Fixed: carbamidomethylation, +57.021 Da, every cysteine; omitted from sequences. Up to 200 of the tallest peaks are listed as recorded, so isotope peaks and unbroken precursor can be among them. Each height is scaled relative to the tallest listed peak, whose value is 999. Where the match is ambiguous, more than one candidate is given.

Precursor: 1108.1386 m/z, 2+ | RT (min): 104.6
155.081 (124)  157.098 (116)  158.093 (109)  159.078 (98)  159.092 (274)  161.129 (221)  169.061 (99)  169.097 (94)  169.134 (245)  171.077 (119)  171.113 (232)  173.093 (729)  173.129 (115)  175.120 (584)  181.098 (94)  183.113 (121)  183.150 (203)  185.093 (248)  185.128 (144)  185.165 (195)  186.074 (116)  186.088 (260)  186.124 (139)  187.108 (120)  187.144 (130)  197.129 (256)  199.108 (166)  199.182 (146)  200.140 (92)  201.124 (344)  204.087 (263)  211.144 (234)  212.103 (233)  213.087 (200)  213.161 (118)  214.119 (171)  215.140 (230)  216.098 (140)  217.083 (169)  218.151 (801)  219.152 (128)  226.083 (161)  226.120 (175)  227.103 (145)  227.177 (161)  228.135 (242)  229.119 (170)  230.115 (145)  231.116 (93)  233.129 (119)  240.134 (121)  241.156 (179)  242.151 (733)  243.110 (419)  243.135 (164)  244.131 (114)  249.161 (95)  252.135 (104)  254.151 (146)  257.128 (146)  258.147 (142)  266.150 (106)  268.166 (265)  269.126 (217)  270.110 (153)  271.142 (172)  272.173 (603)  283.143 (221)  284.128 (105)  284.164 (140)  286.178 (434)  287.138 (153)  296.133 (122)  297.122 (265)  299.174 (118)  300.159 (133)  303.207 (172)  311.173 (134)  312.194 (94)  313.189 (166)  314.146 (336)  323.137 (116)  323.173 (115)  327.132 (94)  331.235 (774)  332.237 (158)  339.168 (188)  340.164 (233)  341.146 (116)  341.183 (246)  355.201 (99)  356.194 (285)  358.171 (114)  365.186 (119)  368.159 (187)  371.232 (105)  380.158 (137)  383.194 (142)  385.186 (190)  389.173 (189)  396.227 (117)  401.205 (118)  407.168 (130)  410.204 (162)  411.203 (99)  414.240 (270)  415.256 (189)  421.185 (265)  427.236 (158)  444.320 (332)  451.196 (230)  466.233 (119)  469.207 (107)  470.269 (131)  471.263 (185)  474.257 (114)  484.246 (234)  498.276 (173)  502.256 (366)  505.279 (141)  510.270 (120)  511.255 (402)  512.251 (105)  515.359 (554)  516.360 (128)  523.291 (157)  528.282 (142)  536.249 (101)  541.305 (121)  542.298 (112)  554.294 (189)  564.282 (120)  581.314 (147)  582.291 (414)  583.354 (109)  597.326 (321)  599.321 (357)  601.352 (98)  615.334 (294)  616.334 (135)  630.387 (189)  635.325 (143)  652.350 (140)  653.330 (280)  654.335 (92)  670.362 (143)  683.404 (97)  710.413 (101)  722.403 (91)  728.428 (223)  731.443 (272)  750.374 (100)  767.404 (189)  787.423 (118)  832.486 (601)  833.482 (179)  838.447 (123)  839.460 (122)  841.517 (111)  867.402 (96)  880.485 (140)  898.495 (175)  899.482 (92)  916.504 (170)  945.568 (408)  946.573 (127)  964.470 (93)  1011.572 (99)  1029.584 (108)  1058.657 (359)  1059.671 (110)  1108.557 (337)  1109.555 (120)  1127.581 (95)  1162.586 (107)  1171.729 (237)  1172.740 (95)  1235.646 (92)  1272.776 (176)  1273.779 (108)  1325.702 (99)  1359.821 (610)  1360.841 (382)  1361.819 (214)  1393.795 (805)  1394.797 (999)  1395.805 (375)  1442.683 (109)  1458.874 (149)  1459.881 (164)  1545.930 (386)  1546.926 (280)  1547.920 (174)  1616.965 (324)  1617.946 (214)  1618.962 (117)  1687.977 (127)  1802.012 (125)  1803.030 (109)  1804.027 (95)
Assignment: unidentified
Neutral mass: 2214.263 Da

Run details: The study covers Candidatus Kuenenia stuttgartensis and Candidatus Brocadia sapporoensis. Experimental condition: material: enrichment culture biomass. The digest was prepared with trypsin. Peptides were fragmented with HCD and the spectra were recorded on Q Exactive.